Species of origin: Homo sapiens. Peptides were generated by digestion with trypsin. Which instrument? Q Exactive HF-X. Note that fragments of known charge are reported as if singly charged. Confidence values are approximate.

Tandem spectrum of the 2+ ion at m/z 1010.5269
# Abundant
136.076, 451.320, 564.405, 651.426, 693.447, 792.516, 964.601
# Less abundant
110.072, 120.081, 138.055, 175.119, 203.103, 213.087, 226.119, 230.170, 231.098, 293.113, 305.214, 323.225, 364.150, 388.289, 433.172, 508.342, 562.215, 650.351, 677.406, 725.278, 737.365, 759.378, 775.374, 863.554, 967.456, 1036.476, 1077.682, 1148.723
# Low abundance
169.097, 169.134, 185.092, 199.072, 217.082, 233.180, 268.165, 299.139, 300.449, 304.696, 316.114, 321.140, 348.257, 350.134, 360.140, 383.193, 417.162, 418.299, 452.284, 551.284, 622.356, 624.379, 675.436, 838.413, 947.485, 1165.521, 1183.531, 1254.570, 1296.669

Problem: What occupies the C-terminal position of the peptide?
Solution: That is lysine (K).

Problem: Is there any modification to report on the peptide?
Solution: Yes, it carries a TMTpro tag on K15.

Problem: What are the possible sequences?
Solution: TEEGYYEAITAVELK(+304.21), 99%

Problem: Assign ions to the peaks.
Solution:
136.076: Y immonium
203.103: a2
213.087: b2-H2O
231.098: b2
293.113: internal YE
305.214: intact tag
316.114: internal EEG
350.134: internal EGY
360.140: b3
364.150: internal YEA
417.162: b4
451.320: y1
562.215: b5-H2O
564.405: y2
675.436: y3-H2O
693.447: y3
725.278: b6-H2O
792.516: y4
863.554: y5
964.601: y6
1077.682: y7
1148.723: y8

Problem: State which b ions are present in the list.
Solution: b2, b3 and b4.